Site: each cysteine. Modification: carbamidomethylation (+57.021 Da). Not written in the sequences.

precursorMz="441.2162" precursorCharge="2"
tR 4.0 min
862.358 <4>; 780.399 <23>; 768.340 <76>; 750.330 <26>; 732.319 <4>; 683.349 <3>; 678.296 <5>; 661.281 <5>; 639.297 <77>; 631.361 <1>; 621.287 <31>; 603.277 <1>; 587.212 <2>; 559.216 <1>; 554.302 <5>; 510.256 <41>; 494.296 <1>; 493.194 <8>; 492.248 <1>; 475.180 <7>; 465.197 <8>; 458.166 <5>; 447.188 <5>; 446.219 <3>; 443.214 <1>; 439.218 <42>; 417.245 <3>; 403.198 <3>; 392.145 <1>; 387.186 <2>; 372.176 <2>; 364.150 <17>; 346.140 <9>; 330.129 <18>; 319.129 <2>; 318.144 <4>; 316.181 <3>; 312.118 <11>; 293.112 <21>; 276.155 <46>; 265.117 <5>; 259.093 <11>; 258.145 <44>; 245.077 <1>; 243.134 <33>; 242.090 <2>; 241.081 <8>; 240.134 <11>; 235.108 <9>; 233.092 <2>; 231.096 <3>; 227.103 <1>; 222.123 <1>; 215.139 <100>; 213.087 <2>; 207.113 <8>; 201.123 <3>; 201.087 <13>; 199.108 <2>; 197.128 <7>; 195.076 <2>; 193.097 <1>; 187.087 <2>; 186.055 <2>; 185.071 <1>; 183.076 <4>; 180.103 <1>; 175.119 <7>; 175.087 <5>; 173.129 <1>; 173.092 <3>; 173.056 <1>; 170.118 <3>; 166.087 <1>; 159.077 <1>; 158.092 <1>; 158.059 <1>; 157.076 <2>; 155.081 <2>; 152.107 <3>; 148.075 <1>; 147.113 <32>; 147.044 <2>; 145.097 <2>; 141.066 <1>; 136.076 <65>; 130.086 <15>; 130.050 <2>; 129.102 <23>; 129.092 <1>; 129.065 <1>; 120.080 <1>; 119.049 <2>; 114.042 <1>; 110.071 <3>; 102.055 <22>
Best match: LEEAYEK (weak); else IEEAYEK (very weak)
The sequence fits with Ile and with Leu.
Peak labels under the best match: [(147.113, "y1"), (276.155, "y2"), (439.218, "y3"), (510.256, "y4"), (639.297, "y5"), (768.340, "y6"), (243.134, "b2"), (372.176, "b3"), (443.214, "b4"), (129.102, "y1-H2O"), (130.086, "y1-NH3"), (258.145, "y2-H2O"), (492.248, "y4-H2O"), (621.287, "y5-H2O"), (750.330, "y6-H2O"), (215.139, "a2"), (173.092, "int(EA-CO)"), (183.076, "int(EA-H2O)"), (201.087, "int(EA)"), (207.113, "int(AY-CO)"), (231.096, "int(EE-CO)"), (235.108, "int(AY)"), (241.081, "int(EE-H2O)"), (259.093, "int(EE)"), (265.117, "int(YE-CO)"), (293.112, "int(YE)"), (312.118, "int(EEA-H2O)"), (330.129, "int(EEA)"), (346.140, "int(EAY-H2O)"), (364.150, "int(EAY)"), (493.194, "int(EEAY)"), (102.055, "immonium E"), (136.076, "immonium Y")]

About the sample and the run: Digestion was done with trypsin. Mass spectrometer: Orbitrap Fusion Lumos.